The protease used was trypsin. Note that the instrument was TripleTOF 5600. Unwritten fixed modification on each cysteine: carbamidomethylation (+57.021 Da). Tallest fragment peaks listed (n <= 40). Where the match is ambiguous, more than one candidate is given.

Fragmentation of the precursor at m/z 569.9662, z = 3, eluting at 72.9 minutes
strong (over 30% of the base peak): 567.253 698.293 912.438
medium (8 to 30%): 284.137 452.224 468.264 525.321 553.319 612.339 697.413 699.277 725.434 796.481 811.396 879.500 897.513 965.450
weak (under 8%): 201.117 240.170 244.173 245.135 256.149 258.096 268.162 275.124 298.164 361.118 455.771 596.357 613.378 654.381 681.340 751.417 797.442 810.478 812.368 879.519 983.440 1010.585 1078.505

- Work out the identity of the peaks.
  275.124 (y4-H2O++) | 284.137 (int(PW)) | 298.164 (b5-NH3++) | 361.118 (int(MDN)) | 452.224 (y3) | 468.264 (int(PWLA)) | 525.321 (int(IKPW)) | 567.253 (y4) | 612.339 (b5) | 681.340 (y11-H2O++) | 698.293 (y5) | 725.434 (b6) | 796.481 (b7) | 879.500 (b8-H2O) | 897.513 (b8) | 912.438 (y7) | 965.450 (y8-H2O) | 1010.585 (b9)

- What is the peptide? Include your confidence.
  SIKPWLATLMDNYR - very high, 99%

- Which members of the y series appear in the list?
  y3, y4, y5 and y7.

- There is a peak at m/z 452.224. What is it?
  m/z 452.224: y3, the last 3 residues (NYR), charge 1+.

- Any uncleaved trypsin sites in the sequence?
  No.